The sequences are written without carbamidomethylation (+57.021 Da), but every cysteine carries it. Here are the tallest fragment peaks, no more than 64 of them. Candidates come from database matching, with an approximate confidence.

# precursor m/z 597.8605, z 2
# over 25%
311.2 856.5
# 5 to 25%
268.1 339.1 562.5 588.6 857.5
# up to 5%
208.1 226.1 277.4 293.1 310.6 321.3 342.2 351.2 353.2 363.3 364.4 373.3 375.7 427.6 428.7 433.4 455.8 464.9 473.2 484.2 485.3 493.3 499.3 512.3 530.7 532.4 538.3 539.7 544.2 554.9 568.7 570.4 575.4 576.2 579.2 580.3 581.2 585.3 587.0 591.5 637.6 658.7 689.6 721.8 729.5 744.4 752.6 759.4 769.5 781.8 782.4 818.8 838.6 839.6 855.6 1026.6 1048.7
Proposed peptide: APGIPTGLEVLK (very high)
Modifications: none; Formula: C55H95N13O16; Monoisotopic mass: 1193.7020 Da; Matched intensity: 62%; Measured neutral mass: 1193.706 Da; Residues the ladder does not order: T6-K12
Assigned peaks: 226.1: b3, 311.2: a4, 339.1: b4, 428.7: y8^2+, 562.5: y11^2+, 576.2: b7-H2O, 759.4: y7, 856.5: y8, 857.5: y8 M+1, 1026.6: y10

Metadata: The sample was sourced from Canis lupus familiaris. Experimental condition: strain: MDCK; material: extracellular vesicles from conditioned medium; medium: MEM with 5% exosome-depleted FBS; extract: ultracentrifugation pellet, tryptic digest. The peptides result from digestion with trypsin. MS instrument: LTQ Orbitrap Elite. Fragment tolerance: 0.5 m/z.